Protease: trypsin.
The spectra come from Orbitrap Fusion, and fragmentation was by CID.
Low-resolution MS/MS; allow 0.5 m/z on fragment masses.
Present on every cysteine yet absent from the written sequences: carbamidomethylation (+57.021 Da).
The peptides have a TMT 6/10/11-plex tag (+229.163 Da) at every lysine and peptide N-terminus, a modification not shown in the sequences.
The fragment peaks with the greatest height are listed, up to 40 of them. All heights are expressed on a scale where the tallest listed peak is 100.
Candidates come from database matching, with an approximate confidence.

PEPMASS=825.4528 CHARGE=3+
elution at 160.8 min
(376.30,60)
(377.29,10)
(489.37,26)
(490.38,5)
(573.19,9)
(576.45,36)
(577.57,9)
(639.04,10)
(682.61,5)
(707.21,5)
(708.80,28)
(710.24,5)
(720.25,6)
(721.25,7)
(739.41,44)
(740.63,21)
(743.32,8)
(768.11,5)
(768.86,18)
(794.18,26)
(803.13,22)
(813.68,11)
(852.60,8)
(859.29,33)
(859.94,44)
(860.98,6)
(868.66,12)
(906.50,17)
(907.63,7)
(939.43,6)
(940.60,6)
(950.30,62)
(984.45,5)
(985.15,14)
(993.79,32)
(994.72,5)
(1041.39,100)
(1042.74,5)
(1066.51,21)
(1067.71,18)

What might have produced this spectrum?
ETLFWCPLSATSLYSIK (prob. 99%)

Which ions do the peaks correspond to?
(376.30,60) y1
(377.29,10) y1 M+1
(489.37,26) y2
(490.38,5) y2 M+1
(573.19,9) ?
(576.45,36) y3
(577.57,9) y3 M+1
(639.04,10) b8++
(682.61,5) b9++
(707.21,5) ?
(708.80,28) b10-H2O++
(710.24,5) ?
(720.25,6) ?
(721.25,7) ?
(739.41,44) y4
(740.63,21) ?
(743.32,8) ?
(768.11,5) ?
(768.86,18) b11++
(794.18,26) ?
(803.13,22) b12-H2O++
(813.68,11) ?
(852.60,8) y5
(859.29,33) ?
(859.94,44) ?
(860.98,6) ?
(868.66,12) b13++
(906.50,17) b5
(907.63,7) b5 M+1
(939.43,6) ?
(940.60,6) ?
(950.30,62) b14++
(984.45,5) b15-H2O++
(985.15,14) ?
(993.79,32) b15++
(994.72,5) ?
(1041.39,100) b16-H2O++
(1042.74,5) ?
(1066.51,21) b6
(1067.71,18) b6 M+1

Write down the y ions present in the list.
y1, y2, y3, y4 and y5.

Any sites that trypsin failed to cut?
Zero missed sites.

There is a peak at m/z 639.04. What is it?
The m/z 639.04 peak is b8++, meaning the first 8 residues (ETLFWCPL), charge 2+.

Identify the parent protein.
Major royal jelly protein (PAPYR_7265, A0ABQ8UJ78), residues 266 to 282 (shared; other genes: 1).